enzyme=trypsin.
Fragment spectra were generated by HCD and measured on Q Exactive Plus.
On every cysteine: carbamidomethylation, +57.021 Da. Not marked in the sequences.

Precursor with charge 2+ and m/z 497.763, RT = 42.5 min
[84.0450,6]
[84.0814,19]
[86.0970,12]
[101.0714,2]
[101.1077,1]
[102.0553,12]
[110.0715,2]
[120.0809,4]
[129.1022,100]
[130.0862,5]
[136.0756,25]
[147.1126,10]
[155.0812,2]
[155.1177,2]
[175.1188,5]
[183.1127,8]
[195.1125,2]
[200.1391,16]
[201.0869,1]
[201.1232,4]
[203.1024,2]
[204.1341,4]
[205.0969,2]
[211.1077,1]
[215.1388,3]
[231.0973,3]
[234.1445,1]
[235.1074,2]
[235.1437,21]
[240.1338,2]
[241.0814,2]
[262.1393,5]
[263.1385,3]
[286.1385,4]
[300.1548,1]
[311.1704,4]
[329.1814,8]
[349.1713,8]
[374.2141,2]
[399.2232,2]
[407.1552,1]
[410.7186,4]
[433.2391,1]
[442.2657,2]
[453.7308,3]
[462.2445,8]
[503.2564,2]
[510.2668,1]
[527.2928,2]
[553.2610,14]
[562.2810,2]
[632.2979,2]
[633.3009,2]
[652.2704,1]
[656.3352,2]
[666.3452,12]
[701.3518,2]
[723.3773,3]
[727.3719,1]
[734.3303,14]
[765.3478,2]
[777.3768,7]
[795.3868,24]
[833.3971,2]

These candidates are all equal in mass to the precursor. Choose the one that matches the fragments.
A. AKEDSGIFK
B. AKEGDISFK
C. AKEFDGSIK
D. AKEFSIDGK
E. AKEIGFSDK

Best fit: E

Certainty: 99%
Peak labels: 129.1022 (y1-H2O) | 795.3868 (y7) | 84.0814 (Imm-K-NH3) | 200.1391 (b2) | 553.2610 (y5) | 666.3452 (y6) | 86.0970 (Imm-L/I) | 102.0553 (Imm-E) | 147.1126 (y1) | 183.1127 (b2-NH3) | 349.1713 (y3) | 462.2445 (y8 2+) | 329.1814 (b3) | 777.3768 (y7-H2O) | 84.0450 (Imm-E-H2O) | 262.1393 (y2) | 130.0862 (y1-NH3) | 120.0809 (Imm-F) | 311.1704 (b3-H2O) | 453.7308 (y8-NH3 2+) | 442.2657 (b4) | 407.1552 (GFSD internal) | 101.1077 (Imm-K) | 300.1548 (EIG internal)